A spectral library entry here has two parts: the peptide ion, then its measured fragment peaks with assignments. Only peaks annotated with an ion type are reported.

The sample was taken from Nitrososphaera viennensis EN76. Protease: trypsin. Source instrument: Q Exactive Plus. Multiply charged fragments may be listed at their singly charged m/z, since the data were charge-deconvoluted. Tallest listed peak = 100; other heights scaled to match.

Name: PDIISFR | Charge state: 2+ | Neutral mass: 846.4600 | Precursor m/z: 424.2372
m/z,相対強度 [%],帰属
70.066,100,Imm-P
86.097,11,Imm-L/I
120.081,1,Imm-F
175.119,7,y(1)
185.092,13,a(2)
201.123,1,internal IS
213.087,34,b(2)
229.118,1,internal DI
298.175,1,a(3)
305.159,1,y(2)-NH3
326.171,6,b(3)
392.189,4,y(3)-NH3
409.220,14,y(3)
522.303,19,y(4)
635.387,18,y(5)
750.416,19,y(6)
Confidence: 0.99

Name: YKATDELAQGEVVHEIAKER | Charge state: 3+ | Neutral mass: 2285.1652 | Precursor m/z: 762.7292
m/z,相対強度 [%],帰属
175.119,19,y(1)
275.139,8,b(2)-NH3
292.165,49,b(2)
363.204,8,b(3)
417.163,3,internal ATDE
616.378,20,y(5)
745.423,20,y(6)
882.483,47,y(7)
962.497,14,y(17)++
981.554,19,y(8)
1080.621,7,y(9)
1266.674,21,y(11)
1305.621,4,b(12)
1394.752,6,y(12)
1465.781,17,y(13)
1976.991,11,y(18)-H2O
1995.020,100,y(18)
Confidence: 0.99